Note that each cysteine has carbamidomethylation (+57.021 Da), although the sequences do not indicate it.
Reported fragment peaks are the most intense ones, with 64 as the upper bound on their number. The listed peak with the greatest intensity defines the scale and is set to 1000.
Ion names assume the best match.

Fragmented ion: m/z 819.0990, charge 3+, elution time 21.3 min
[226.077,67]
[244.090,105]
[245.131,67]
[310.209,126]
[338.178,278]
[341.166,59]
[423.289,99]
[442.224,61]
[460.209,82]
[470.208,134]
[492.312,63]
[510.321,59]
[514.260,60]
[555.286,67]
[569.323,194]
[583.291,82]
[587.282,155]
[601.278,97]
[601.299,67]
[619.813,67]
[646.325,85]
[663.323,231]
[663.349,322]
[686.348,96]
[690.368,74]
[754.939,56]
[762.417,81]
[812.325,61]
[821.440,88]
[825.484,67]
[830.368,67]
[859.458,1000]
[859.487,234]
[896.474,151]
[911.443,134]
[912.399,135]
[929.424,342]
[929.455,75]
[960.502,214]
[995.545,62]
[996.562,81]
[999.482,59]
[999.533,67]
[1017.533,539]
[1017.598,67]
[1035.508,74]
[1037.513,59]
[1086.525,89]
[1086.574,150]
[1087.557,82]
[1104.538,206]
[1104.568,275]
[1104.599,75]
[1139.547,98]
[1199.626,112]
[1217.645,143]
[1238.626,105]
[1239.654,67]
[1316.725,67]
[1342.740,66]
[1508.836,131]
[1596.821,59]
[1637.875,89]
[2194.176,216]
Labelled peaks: y2 +YR = 338.18; y5 +PLD = 663.35; y6 +V = 762.42; y7 +P = 859.46; y8 +T = 960.50; y9 +G = 1017.53; y10 +S = 1104.57; y11 +L = 1217.65; y12 +V = 1316.73; b2 +EN = 244.09; b5 +PFI = 601.30; b7 +ND = 830.37; b8 +V = 929.42; b11 +PIV = 1238.63; b15 = 1596.82; y5-NH3 = 646.33; y9-H2O = 999.53; y10-H2O = 1086.57; y10-NH3 = 1087.56; y11-H2O = 1199.63; y14-H2O = 1508.84; y14-H2O(2+) = 754.94; y20-H2O = 2194.18; b4-H2O = 470.21; b5-H2O = 583.29; b8-H2O = 911.44; b8-NH3 = 912.40; int VPI = 310.21; int PFIND = 587.28; int PFINDV = 686.35
Top hit: ENPFINDVPIVLSGTPVPLDYR, 99%
Modifications: none; Molecular formula: C113H175N27O34; Explained intensity: 64%; Cleavages seen: 13 of 21; Residues the ladder does not order: E1-N2, P3-I5, N6-D7, P9-I10, P18-D20, Y21-R22

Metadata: The digesting enzyme was trypsin. Instrument of acquisition: TripleTOF 5600.